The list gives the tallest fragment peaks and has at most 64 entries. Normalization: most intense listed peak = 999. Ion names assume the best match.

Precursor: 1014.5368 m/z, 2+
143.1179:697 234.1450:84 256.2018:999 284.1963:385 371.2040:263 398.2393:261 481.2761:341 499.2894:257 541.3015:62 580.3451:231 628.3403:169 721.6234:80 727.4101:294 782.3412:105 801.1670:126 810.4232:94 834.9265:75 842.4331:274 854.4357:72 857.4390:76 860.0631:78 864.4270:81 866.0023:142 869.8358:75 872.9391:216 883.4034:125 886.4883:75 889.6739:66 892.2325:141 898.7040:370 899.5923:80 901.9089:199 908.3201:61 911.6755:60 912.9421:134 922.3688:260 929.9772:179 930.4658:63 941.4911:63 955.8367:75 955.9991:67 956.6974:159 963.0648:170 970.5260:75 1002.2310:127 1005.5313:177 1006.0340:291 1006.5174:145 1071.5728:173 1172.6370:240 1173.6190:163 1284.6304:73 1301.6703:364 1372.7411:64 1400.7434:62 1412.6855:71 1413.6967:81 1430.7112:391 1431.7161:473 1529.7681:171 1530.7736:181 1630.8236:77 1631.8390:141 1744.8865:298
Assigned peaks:
* 234.1450 = y2+
* 371.2040 = y3+
* 541.3015 = y5+
* 628.3403 = y6+
* 842.4331 = y8+
* 970.5260 = y9+
* 1071.5728 = y10+
* 1172.6370 = y11+
* 1430.7112 = y13+
* 1529.7681 = y14+
* 1630.8236 = y15+
* 1744.8865 = y16+
* 872.9391 = y16++
* 284.1963 = b2+
* 398.2393 = b3+
* 499.2894 = b4+
* 727.4101 = b6+
* 1301.6703 = b11+
* 1400.7434 = b12+
* 941.4911 = b17++
* 1412.6855 = y13-H2O+
* 1413.6967 = y13-NH3+
* 864.4270 = y16-NH3++
* 481.2761 = b4-H2O+
* 580.3451 = b5-H2O+
* 1284.6304 = b11-NH3+
* 143.1179 = a1+
* 256.2018 = a2+
* 1005.5313 = precursor-H2O++
* 1006.0340 = precursor-NH3++
* 1431.7161 = y13+ isotope
* 1530.7736 = y14+ isotope
* 1631.8390 = y15+ isotope
Proposed peptides: {"[Carbamidomethyl]-LLNTVEETTKDVSGLHSK": 0.55}
Neutral mass: 2027.059 Da

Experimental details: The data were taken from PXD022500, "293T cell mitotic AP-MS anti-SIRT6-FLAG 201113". The sample comes from Homo sapiens. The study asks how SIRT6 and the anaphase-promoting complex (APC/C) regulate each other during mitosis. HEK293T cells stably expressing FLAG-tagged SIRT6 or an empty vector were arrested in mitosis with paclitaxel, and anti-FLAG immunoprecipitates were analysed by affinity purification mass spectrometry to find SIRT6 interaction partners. Sample details: strain: HEK293T; material: cells; treatment: paclitaxel (mitotic arrest); time: mitosis; medium: DMEM with 10% fetal bovine serum; extract: anti-FLAG immunoprecipitation, in-gel digest. Enzymatic digestion was performed using trypsin. Mass spectrometer: Q Exactive HF. Fragmentation method: HCD.